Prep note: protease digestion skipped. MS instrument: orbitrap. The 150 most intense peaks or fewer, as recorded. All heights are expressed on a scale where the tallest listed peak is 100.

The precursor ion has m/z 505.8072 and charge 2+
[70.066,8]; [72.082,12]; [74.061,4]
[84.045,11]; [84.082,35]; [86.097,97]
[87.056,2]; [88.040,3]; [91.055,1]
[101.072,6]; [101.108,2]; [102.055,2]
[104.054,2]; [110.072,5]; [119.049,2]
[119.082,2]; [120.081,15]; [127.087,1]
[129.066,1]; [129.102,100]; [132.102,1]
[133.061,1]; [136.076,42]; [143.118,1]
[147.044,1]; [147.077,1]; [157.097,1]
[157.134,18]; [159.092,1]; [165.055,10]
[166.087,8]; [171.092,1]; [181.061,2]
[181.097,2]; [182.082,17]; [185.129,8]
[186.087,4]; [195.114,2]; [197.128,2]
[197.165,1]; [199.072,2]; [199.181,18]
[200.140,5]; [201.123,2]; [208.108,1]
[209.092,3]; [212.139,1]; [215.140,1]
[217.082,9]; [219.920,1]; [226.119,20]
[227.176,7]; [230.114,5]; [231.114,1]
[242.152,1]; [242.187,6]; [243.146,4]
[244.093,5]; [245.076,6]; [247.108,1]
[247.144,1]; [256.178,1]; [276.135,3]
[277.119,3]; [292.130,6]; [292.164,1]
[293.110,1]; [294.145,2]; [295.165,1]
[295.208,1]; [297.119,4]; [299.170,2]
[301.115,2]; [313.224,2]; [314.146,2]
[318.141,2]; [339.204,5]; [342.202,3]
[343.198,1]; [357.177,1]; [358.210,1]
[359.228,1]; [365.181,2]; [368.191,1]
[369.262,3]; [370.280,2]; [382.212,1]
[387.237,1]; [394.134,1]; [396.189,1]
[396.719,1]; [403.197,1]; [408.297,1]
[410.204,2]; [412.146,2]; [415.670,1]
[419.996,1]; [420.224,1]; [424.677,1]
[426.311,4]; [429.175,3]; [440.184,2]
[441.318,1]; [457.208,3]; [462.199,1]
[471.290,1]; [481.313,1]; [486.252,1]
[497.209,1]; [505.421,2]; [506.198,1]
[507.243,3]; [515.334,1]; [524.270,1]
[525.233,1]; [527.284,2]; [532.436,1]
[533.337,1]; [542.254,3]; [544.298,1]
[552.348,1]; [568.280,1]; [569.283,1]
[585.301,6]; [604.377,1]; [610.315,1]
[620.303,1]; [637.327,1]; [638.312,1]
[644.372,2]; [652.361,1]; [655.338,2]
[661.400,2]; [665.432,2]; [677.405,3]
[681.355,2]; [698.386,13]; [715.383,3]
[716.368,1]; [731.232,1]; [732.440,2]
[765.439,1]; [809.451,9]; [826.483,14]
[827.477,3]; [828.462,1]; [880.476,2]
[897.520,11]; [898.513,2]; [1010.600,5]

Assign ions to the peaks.
166.087 y(1) +F; 294.145 y(2) +Q; 457.208 y(3) +Y; 585.301 y(4) +K; 698.386 y(5) +L; 826.483 y(6) +K; 897.520 y(7) +A; 185.129 b(2) +LA; 313.224 b(3) +K; 426.311 b(4) +L; 276.135 y(2)-18; 277.119 y(2)-17; 440.184 y(3)-17; 568.280 y(4)-17; 681.355 y(5)-17; 809.451 y(6)-17; 408.297 b(4)-18; 157.134 a(2); 1010.600 p; 370.280 internal KLK; 420.224 internal KYQ; 441.318 internal AKLK; 84.045 imm. Q-17; 84.082 imm. K-17; 86.097 imm. L/I; 101.072 imm. Q; 101.108 imm. K; 120.081 imm. F; 136.076 imm. Y; 569.283 y(4)-17 13C

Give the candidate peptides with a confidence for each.
  LAKLKYQF, probability 99%

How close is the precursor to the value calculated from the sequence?
The deviation from the calculated m/z of 505.8053 is +3.8 ppm.

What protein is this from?
Cyclin-I (CCNI, Q14094), residues 52 to 59.

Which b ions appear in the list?
b2, b3 and b4.